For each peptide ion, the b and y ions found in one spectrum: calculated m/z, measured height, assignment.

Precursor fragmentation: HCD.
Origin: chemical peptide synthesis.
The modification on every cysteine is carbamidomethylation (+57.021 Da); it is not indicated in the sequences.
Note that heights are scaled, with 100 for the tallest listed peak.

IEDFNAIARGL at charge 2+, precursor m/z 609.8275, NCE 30
189.123 3 y2
243.134 47 b2
345.224 12 y3
358.161 39 b3
416.262 41 y4
505.229 2 b4
529.346 40 y5
600.383 38 y6
619.272 1 b5
690.309 6 b6
714.426 54 y7
861.494 32 y8
976.521 100 y9
1087.553 4 b10
1105.564 33 y10

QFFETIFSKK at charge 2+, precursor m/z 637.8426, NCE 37
147.113 49 y1
275.208 53 y2
276.134 25 b2
362.240 78 y3
423.203 12 b3
426.745 1 y7^2
500.279 7 y8^2
509.308 100 y4
564.790 4 b9^2
622.392 41 y5
723.440 81 y6
852.483 60 y7
999.551 69 y8
1128.572 3 b9
1146.619 10 y9

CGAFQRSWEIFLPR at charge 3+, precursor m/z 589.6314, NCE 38
175.119 45 y1
218.059 57 b2
272.172 55 y2
289.096 59 b3
385.256 28 y3
532.324 100 y4
602.335 15 y9^2
645.408 68 y5
666.365 32 y10^2
720.325 3 b6
739.899 82 y11^2
774.451 44 y6
775.417 85 y12^2
803.928 88 y13^2
807.357 8 b7
960.530 13 y7
993.436 10 b8
1047.562 26 y8
1122.479 12 b9

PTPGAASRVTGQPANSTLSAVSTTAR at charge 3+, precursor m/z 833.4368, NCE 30
175.119 3 y1
199.108 38 b2
347.204 1 y3
424.219 1 b5
448.251 5 y4
535.283 20 y5
547.296 12 y11^2
562.296 5 b12^2
604.318 12 y12^2
610.823 1 b13^2
634.352 22 y6
646.341 4 b14^2
688.362 19 y14^2
703.363 3 b15^2
705.389 22 y7
738.389 3 b8
746.879 4 b16^2
780.902 1 y16^2
792.421 62 y8
797.403 4 b17^2
905.505 28 y9
938.505 3 b10
995.527 3 b11
1002.527 4 y20^2
1006.553 16 y10
1038.046 7 y21^2
1073.564 4 y22^2
1076.553 1 b23^2
1093.585 26 y11
1102.075 11 y23^2
1123.585 18 b12
1150.601 100 y24^2
1201.125 4 y25^2
1207.628 22 y12
1278.665 4 y13
1291.675 1 b14
1375.718 7 y14

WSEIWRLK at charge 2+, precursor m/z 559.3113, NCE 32
147.113 6 y1
260.197 5 y2
274.119 16 b2
358.234 4 y5^2
403.161 11 b3
416.298 14 y3
422.756 5 y6^2
466.272 12 y7^2
516.245 2 b4
602.377 52 y4
715.461 43 y5
844.504 68 y6
858.426 6 b6
931.536 100 y7
971.510 5 b7

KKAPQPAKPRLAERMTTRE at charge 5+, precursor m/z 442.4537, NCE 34
129.102 17 b2^2
148.060 1 y1
213.147 8 b4^2
328.234 2 b3
397.203 2 y6^2
453.910 4 y11^3
496.609 5 y12^3
520.288 14 y13^3
552.638 100 y14^3
595.325 2 y15^3
627.676 6 y16^3
651.355 2 y17^3

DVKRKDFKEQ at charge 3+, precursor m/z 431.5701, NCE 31
147.076 31 y1
215.103 7 b2
314.200 12 b5^2
371.714 11 b6^2
445.248 5 b7^2
475.756 18 y7^2
509.296 15 b8^2
539.804 100 y8^2
551.282 10 y4
573.817 12 b9^2
589.338 9 y9^2
742.421 6 b6
889.489 4 b7

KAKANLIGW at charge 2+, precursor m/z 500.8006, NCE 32
200.139 6 b2
205.097 58 y1
262.119 100 y2
313.703 6 b6^2
328.234 7 b3
375.203 5 y3
399.271 5 b4
513.314 4 b5
626.398 38 b6
739.482 55 b7
796.504 21 b8
801.462 4 y7
872.499 7 y8

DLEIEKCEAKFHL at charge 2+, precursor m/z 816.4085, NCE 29
132.102 9 y1
229.118 59 b2
269.161 89 y2
358.161 100 b3
416.229 28 y3
471.245 24 b4
544.324 14 y4
581.290 25 y9^2
600.288 16 b5
615.361 14 y5
637.832 24 y10^2
682.332 8 b11^2
702.353 33 y11^2
744.404 12 y6
750.861 83 b12^2
758.895 22 y12^2
904.435 33 y7
1032.530 31 y8
1088.493 9 b9
1161.572 33 y9
1216.588 10 b10
1274.656 13 y10
1363.656 14 b11

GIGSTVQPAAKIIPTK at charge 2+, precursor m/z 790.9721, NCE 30
147.113 12 y1
171.113 13 b2
228.134 11 b3
248.160 10 y2
315.166 2 b4
345.213 88 y3
416.214 3 b5
458.297 16 y4
469.805 6 y9^2
515.282 5 b6
571.381 6 y5
633.893 5 y12^2
643.341 6 b7
677.409 3 y13^2
699.476 5 y6
705.919 13 y14^2
770.513 6 y7
841.551 3 y8
882.468 2 b10
938.603 100 y9
1010.563 3 b11
1066.662 31 y10
1123.647 16 b12
1165.730 18 y11
1236.731 34 b13
1266.778 8 y12
1410.832 8 y14

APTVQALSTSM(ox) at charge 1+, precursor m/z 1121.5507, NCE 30
166.053 21 y1
253.085 18 y2
354.133 20 y3
369.213 23 b4
441.165 28 y4
497.272 97 b5
568.309 100 b6
681.393 70 b7
768.425 32 b8

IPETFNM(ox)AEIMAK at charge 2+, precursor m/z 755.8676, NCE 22
147.113 8 y1
211.144 7 b2
218.150 9 y2
340.187 8 b3
349.190 8 y3
441.234 5 b4
462.274 8 y4
588.303 4 b5
650.799 3 y11^2
662.354 5 y6
699.326 100 y12^2
809.390 3 y7
923.432 8 y8
1049.461 7 b9
1070.501 5 y9
1162.545 7 b10
1171.549 12 y10
1293.585 3 b11
1300.591 12 y11
1364.622 4 b12